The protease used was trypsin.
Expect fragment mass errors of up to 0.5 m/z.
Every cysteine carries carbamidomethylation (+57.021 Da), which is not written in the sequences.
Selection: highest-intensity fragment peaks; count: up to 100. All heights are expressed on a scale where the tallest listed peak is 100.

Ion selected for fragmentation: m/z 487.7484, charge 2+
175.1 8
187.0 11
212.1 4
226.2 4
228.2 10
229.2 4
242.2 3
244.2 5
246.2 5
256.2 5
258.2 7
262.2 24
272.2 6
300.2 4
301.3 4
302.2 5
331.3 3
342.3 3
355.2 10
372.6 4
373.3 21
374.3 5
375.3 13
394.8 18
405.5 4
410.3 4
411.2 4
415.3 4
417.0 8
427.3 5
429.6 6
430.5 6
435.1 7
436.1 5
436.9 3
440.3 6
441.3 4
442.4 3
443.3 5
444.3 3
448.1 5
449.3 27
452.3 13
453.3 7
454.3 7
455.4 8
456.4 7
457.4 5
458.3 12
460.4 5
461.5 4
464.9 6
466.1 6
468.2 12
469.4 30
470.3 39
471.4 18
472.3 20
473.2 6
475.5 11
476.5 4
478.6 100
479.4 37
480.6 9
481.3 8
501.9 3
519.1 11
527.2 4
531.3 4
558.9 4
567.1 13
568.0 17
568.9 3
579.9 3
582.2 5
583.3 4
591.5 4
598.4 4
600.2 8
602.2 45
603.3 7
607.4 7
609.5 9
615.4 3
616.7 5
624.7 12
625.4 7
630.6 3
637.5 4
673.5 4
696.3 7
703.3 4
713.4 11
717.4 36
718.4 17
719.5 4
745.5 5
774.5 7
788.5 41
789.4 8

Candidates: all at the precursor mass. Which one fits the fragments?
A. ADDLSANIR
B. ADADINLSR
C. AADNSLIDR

Answer: B (ADADINLSR).

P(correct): 0.99
Fragment matches:
* 175.1 = y1
* 187.0 = b2
* 258.2 = b3
* 262.2 = y2
* 355.2 = b4-H2O
* 373.3 = b4
* 374.3 = b4 M+1
* 375.3 = y3
* 394.8 = y7^2
* 452.3 = y8^2
* 468.2 = b5-H2O
* 472.3 = y4-NH3
* 473.2 = y4-NH3 M+1
* 478.6 = p-H2O^2
* 602.2 = y5
* 603.3 = y5 M+1
* 696.3 = b7-NH3
* 713.4 = b7
* 717.4 = y6
* 718.4 = y6 M+1
* 788.5 = y7
* 789.4 = y7 M+1